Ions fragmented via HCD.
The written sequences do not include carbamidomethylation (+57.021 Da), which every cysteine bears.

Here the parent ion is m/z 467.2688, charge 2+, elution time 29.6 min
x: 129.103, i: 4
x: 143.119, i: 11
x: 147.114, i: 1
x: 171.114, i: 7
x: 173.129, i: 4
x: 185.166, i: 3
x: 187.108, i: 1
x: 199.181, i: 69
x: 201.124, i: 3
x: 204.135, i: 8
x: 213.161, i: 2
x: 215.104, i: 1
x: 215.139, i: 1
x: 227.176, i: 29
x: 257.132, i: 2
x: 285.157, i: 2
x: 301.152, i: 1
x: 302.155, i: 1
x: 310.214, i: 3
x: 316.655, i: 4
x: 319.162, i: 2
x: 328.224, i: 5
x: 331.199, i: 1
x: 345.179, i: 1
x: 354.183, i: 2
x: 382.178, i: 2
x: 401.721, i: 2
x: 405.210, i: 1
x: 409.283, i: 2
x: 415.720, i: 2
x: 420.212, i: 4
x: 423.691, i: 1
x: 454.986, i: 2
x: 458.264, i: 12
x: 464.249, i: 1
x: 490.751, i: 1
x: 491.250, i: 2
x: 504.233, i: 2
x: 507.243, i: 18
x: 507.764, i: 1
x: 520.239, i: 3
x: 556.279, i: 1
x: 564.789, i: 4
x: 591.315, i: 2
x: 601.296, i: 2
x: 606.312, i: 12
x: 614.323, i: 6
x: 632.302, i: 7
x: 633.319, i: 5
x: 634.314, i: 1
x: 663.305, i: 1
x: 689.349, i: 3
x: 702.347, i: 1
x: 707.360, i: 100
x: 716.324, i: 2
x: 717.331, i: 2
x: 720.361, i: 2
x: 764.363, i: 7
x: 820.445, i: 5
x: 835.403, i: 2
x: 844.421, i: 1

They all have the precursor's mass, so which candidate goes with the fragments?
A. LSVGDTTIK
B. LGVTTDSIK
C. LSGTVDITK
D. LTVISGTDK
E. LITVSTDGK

LITVSTDGK, labeled E.

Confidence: 0.99
Explained peaks: 129.103 [y1-H2O]; 147.114 [y1]; 173.129 [internal TV-CO]; 187.108 [y2-NH3]; 199.181 [a2]; 201.124 [internal TV]; 204.135 [y2]; 215.139 [internal IT]; 227.176 [b2]; 301.152 [y3-H2O]; 310.214 [b3-H2O]; 319.162 [y3]; 328.224 [b3]; 345.179 [y7-H2O++]; 354.183 [y7++]; 401.721 [y8-H2O++]; 409.283 [b4-H2O]; 420.212 [y4]; 458.264 [precursor-H2O++]; 507.243 [y5]; 606.312 [y6]; 689.349 [y7-H2O]; 707.360 [y7]; 820.445 [y8]